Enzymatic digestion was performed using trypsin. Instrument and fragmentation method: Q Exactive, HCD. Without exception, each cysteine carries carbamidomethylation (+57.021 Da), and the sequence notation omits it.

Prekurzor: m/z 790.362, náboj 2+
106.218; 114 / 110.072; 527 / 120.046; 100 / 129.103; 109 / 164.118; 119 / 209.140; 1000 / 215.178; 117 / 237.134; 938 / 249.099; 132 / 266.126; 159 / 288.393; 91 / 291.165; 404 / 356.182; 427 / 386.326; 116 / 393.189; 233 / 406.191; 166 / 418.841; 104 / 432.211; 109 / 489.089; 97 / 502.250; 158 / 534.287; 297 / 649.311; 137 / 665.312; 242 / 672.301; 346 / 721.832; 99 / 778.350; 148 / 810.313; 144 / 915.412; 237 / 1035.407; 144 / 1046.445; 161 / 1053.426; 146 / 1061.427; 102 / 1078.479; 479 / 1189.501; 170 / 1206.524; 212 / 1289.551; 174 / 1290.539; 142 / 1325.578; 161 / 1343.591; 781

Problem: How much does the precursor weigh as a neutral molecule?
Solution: Evaluating 2 × (m/z − 1.00728) gives 1578.709 Da.

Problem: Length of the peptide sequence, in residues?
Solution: The peptide is 13 residues long.

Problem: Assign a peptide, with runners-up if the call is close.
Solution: HVHQYHEDKDSGK
ID confidence: 0.99
Other candidates: none close

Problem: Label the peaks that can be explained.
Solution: 209.140 (a2), 237.134 (b2), 1343.591 (y11), 110.072 (imm. H), 1078.479 (y9), 356.182 (b3-H2O), 291.165 (y3), 672.301 (y11++), 534.287 (y5), 665.312 (b5), 915.412 (y8), 1206.524 (y10), 1289.551 (b10), 1189.501 (y10-NH3), 406.191 (y4), 1046.445 (b8), 1325.578 (y11-H2O), 266.126 (int. HQ), 502.250 (b4), 778.350 (y7), 649.311 (y6), 129.103 (y1-H2O), 721.832 (y12++)

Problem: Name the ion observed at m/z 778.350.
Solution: m/z 778.350: y7, the last 7 residues (EDKDSGK), charge 1+.

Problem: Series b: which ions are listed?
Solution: b2, b4, b5, b8 and b10.

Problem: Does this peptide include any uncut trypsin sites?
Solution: 1: after K9.